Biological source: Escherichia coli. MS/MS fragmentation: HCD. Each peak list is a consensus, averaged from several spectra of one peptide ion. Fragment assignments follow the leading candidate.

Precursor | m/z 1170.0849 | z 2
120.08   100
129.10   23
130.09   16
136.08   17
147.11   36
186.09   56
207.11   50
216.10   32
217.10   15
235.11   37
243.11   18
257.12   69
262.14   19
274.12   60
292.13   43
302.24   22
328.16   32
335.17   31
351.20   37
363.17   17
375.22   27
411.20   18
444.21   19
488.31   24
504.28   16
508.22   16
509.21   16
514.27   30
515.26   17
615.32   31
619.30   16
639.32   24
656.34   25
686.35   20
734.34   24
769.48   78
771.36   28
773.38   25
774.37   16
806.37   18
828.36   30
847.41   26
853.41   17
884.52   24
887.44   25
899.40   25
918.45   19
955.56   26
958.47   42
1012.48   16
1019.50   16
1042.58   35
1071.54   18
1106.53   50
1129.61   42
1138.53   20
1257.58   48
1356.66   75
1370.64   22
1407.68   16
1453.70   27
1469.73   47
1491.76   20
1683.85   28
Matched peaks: 147.11 [y1] | 351.20 [y3] | 514.27 [y4] | 615.32 [y5] | 686.35 [y6] | 773.38 [y7] | 887.44 [y8] | 958.47 [y9] | 1071.54 [y10] | 1356.66 [y13] | 1469.73 [y14] | 1683.85 [y16] | 186.09 [b2] | 257.12 [b3] | 328.16 [b4] | 656.34 [b7] | 771.36 [b8] | 129.10 [y1-H2O] | 130.09 [y1-NH3] | 411.20 [b5-H2O] | 639.32 [b7-NH3] | 853.41 [b9-NH3] | 216.10 [internal TN] | 444.21 [internal TNLD] | 120.08 [imm(F)] | 136.08 [imm(Y)] | 774.37 [y7 iso1]
Candidate: NAAATNLDVIGNNIANSATYGFK - near certain, 99%
Elemental formula: C101H159N29O35
Bonds covered: 16 of 22
Protein: Flagellar hook protein FlgE (flgE, P75937)
Species: Escherichia coli